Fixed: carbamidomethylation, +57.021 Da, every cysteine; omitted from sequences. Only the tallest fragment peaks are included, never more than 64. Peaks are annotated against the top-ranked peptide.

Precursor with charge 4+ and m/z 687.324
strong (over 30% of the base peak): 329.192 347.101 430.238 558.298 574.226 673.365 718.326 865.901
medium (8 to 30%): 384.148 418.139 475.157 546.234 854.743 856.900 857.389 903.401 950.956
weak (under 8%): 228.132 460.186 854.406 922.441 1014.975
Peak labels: 329.192 y(3); 430.238 y(4); 558.298 y(5); 718.326 y(6); 903.401 y(8); 854.406 y(24)^3; 865.901 b(17)^2; 922.441 b(18)^2; 950.956 b(19)^2; 1014.975 b(20)^2; 856.900 b(17)-H2O^2; 857.389 b(17)-NH3^2; 854.743 y(24)^3 13C
Ranking: {"GQDNTHGNSVSHRVPGSIGQCQTPGR": "90%"}
Molecular formula: C109H176N42O40S
Backbone bonds with an ion: 8 of 25
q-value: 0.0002
Taxon: Pseudomonas putida
Stretches of unproven order: G1-Q2, D3-S17, P24-R26

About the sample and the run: Organism(s): Pseudomonas putida KT2440. Sample conditions: strain: PaW85 (KT2440 isogenic); material: whole cells; genotype: wild type; medium: M9 glucose + casamino acids; time: mid-log phase. The proteins had been digested by trypsin. Run on LTQ Orbitrap XL.